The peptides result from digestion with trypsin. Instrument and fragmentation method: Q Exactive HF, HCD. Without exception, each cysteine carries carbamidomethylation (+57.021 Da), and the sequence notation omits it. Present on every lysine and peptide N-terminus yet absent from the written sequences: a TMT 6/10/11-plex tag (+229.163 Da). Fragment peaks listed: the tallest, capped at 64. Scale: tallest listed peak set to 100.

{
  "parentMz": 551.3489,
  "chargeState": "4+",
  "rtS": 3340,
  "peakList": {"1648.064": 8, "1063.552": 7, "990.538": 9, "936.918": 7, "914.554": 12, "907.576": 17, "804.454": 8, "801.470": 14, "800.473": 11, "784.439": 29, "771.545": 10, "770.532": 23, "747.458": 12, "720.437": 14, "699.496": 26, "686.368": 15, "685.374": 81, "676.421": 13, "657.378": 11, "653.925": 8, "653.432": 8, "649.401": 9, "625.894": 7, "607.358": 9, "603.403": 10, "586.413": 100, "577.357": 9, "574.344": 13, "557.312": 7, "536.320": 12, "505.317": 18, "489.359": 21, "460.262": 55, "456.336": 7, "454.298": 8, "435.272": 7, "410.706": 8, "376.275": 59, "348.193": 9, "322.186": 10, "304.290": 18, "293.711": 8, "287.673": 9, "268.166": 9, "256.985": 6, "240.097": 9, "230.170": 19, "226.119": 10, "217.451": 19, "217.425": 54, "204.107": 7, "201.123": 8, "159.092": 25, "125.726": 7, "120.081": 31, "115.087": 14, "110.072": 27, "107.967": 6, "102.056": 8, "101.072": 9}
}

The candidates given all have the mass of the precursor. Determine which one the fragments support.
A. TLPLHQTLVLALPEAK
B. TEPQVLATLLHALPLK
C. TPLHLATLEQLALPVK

Candidate B. b and y ions matched to peaks: 1 for A, 13 for B and 1 for C.

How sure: 0.99
Ion assignments: 101.072: Q immonium, 102.056: E immonium, 110.072: H immonium, 226.119: int PQ, 230.170: cleaved tag, 293.711: y3²⁺, 322.186: int LHA, 376.275: y1, 435.272: int LLHA, 454.298: y6²⁺, 460.262: b2, 489.359: y2, 557.312: b3, 586.413: y3, 653.432: y10²⁺, 657.378: a4, 685.374: b4, 699.496: y4, 770.532: y5, 784.439: b5, 800.473: b13-NH3²⁺, 907.576: y6